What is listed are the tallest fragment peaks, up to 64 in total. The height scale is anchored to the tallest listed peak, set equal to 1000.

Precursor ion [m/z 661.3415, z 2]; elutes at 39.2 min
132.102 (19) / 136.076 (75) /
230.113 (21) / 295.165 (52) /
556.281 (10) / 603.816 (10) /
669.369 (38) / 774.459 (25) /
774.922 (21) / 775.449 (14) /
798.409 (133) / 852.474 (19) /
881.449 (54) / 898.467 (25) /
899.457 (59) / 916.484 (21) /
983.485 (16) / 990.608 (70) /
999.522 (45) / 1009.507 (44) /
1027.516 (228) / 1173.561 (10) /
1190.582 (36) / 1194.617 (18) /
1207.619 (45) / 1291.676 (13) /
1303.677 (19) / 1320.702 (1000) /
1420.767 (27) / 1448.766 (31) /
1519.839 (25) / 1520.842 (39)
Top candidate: SPRQSLETQYL
Match confidence: near certain, 99%
Chemical formula: C57H92N16O20 | Precursor mass error: +0.8 ppm | Bonds covered: 6 of 10 | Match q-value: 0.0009 | Protein match: Serine/threonine-protein kinase SIK2 (SIK2, Q9H0K1) | Location: 670-680 | Observed mass: 1320.668 Da | Order not shown by the fragments: S1-S5
Ions assigned: 132.10 -> y1 | 136.08 -> immonium Y | 295.17 -> y2 | 556.28 -> b5 | 669.37 -> b6 | 798.41 -> b7 | 881.45 -> b8-H2O | 899.46 -> b8 | 999.52 -> a9 | 1009.51 -> b9-H2O | 1027.52 -> b9 | 1173.56 -> b10-NH3 | 1190.58 -> b10

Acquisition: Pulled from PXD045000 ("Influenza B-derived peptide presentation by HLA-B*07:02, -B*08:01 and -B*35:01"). The sample was prepared from Homo sapiens. The experiment did not involve protease digestion of the sample. MS/MS acquired on Q Exactive.